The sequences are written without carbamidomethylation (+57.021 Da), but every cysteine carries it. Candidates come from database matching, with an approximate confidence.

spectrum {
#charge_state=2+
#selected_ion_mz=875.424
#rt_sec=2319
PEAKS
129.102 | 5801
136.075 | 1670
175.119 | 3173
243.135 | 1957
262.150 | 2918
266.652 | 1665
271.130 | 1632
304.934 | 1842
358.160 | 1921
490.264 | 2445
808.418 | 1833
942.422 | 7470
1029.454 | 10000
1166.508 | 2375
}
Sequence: LLDELHSHAEDVESR [90%]
Formula: C73H116N22O28
Calculated mass: 1748.8329 Da
Intensity explained: 73%
Order taken from the database: L1-L5, H8-D11, V12-E13
Fragment assignments:
175.119: y1
243.135: int(EL)
262.150: y2
358.160: int(LDE)
490.264: y4
808.418: b7
942.422: y8
1029.454: y9
1166.508: y10

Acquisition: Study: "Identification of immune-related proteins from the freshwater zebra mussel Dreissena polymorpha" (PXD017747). The material is from Dreissena polymorpha. Proteolysis: trypsin. Which instrument? Q Exactive HF.